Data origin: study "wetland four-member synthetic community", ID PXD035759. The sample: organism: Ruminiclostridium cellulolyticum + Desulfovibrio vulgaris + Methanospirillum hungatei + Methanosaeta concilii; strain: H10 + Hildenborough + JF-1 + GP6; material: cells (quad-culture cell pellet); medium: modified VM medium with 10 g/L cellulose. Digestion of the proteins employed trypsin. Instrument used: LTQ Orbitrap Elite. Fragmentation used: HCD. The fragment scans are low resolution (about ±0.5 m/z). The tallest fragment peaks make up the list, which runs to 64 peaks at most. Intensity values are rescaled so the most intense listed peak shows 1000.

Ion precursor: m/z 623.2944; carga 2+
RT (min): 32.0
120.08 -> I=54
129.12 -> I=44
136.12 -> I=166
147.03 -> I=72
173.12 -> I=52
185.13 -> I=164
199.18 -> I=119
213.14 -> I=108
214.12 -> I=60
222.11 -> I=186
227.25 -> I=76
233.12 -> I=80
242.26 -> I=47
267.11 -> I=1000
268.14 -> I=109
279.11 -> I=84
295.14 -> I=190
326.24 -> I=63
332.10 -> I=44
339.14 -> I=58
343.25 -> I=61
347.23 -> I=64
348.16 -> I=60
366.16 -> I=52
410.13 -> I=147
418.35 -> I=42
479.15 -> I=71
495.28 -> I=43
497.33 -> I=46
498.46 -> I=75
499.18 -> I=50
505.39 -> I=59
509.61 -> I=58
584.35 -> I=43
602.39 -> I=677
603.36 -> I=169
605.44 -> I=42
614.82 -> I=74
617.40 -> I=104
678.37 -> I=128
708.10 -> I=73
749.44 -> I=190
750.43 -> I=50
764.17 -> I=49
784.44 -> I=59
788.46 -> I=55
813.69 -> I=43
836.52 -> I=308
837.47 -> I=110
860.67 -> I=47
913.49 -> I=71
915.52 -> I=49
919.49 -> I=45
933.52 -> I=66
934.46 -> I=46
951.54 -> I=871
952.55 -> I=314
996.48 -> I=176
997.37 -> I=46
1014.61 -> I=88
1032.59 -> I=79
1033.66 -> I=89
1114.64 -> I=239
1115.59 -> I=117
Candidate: MYDSFPSASLK
Reliability: very strong, 99%
Molecular formula: C56H84N12O18S; Calculated monoisotopic mass: 1244.5747 Da; Precursor error: -0.4 ppm; Share of listed intensity explained: 64%; Bond coverage: 9 of 10; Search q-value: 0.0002; Taxon: Ruminiclostridium cellulolyticum; Neutral mass: 1244.574 Da; Order taken from the database: S9-L10
Peaks accounted for: 147.03 (y1); 347.23 (y3); 418.35 (y4); 505.39 (y5); 602.39 (y6); 749.44 (y7); 836.52 (y8); 951.54 (y9); 1114.64 (y10); 295.14 (b2); 410.13 (b3); 497.33 (b4); 129.12 (y1-H2O); 242.26 (y2-H2O); 584.35 (y6-H2O); 933.52 (y9-H2O); 479.15 (b4-H2O); 267.11 (a2); 120.08 (Imm-F); 136.12 (Imm-Y); 603.36 (y6 13C); 750.43 (y7 13C); 837.47 (y8 13C); 952.55 (y9 13C); 1115.59 (y10 13C)